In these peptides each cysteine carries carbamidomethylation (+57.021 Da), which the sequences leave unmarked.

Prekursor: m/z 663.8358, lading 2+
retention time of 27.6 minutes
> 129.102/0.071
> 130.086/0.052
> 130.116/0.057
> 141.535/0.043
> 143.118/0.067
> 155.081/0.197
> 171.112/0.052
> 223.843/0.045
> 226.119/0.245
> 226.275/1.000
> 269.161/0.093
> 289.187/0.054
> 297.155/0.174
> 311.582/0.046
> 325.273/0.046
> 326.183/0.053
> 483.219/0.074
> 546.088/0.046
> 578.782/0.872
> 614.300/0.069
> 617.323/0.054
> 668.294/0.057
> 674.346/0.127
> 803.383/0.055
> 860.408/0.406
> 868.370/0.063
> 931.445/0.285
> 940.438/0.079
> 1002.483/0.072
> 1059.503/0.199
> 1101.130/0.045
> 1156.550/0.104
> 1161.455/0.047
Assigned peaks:
  578.782 y14^2
  860.408 y10
  931.445 y11
  226.119 internal APG
  1059.503 y13
  155.081 internal PG
  297.155 internal APGA
  674.346 y8
  1156.550 y14
  483.219 internal PGAAGE
  1002.483 y12
  129.102 y1-H2O
  614.300 y15^2
  143.118 a2
  803.383 y9
  617.323 y7
  289.187 y3
  130.086 y1-NH3
  171.112 b2
Ranked matches:
* VAPGAAGEGGAEAAAK | confident, 99%
Modifications: none
Chemical formula: C55H91N17O21
Monoisotopic mass: 1325.6575 Da
Precursor error: -0.4 ppm
Matched intensity: 65%
Backbone bonds with an ion: 10 of 15
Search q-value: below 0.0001
Precursor neutral mass: 1325.657 Da

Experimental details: Species in the dataset: Synechocystis sp. PCC 6803 and Chlamydomonas reinhardtii. Digitonin lysis, anti-VIPP1 (Protein A Dynabeads) or anti-FLAG M2 immunoprecipitation, SDS-PAGE, in-gel reduction, alkylation and trypsin digestion; nano-LC C18 with Orbitrap Exploris 480 FAIMS DDA or Orbitrap Astral DIA. For digestion, trypsin was used. Frag. method: HCD.